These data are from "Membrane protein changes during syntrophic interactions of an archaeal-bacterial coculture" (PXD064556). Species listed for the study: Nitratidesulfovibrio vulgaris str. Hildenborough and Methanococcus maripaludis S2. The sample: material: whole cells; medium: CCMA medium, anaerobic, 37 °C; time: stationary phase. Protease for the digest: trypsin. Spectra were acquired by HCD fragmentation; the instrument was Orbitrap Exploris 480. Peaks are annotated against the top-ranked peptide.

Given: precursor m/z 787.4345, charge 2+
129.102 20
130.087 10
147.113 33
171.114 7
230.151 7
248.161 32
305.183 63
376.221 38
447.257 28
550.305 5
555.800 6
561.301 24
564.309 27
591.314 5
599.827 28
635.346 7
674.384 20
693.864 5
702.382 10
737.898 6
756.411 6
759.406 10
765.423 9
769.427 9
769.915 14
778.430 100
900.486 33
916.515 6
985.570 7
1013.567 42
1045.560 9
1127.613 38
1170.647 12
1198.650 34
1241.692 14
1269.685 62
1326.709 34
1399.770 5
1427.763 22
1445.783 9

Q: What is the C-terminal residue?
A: K, that is, lysine.

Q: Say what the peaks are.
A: y1 +K 147.113; y2 +T 248.161; y3 +G 305.183; y4 +A 376.221; y5 +A 447.257; y6 +N 561.301; y7 +L 674.384; y9 +EI 916.515; y10 +E 1045.560; y13²⁺ +TTR 702.382; y14²⁺ +A 737.898; b2 +VA 171.114; b8 900.486; b9 +L 1013.567; b10 +N 1127.613; b10²⁺ 564.309; b11 +A 1198.650; b11²⁺ 599.827; b12 +A 1269.685; b12²⁺ 635.346; b13 +G 1326.709; b14 +T 1427.763; y1-H2O 129.102; y1-NH3 130.087; y2-H2O 230.151; y13-NH3²⁺ 693.864; b10-NH3²⁺ 555.800; b11-NH3²⁺ 591.314; a9 985.570; a11 1170.647; a12 1241.692; precursor-H2O²⁺ 778.430

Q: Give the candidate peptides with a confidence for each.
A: VATTREEILNAAGTK, probability 0.99